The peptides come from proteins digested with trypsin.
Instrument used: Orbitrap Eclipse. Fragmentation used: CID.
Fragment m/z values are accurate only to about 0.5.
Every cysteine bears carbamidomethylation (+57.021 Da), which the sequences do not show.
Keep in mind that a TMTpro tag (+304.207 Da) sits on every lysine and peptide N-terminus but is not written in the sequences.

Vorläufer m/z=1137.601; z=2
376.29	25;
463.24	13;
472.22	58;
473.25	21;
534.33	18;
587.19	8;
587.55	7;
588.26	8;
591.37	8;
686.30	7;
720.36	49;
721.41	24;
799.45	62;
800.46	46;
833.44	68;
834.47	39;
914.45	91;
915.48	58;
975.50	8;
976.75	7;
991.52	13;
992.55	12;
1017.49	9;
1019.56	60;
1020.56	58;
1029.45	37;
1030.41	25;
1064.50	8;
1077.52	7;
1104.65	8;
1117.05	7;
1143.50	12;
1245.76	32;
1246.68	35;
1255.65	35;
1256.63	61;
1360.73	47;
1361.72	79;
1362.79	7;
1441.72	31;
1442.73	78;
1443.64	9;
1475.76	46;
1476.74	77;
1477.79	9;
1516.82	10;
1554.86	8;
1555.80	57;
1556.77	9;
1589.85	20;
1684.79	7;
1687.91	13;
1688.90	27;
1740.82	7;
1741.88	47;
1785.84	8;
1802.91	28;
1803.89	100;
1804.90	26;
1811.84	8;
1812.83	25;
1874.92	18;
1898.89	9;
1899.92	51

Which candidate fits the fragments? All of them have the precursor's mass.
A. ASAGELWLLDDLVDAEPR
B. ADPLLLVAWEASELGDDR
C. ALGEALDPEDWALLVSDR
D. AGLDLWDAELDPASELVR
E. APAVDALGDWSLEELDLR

Choice A, ASAGELWLLDDLVDAEPR. A count of matched b and y ions gives 24 for A, 5 for B, 4 for C, 2 for D and 4 for E.

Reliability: confident, 99%
Ions assigned:
mz,ion
914.45,y8
833.44,b6
799.45,y7
1019.56,b7
915.48,y8 13C
472.22,y4
720.36,b5
1360.73,b10
1475.76,b11
834.47,b6 13C
1029.45,y9
1255.65,y11
1245.76,b9
1441.72,y12
1802.91,b14
376.29,b1
1030.41,y9 13C
473.25,y4 13C
534.33,b3
463.24,b2
991.52,a7
1687.91,b13
1898.89,y17
1554.86,y13
591.37,b4
1811.84,y16
587.19,y5
1104.65,a8
1740.82,y15
686.30,y6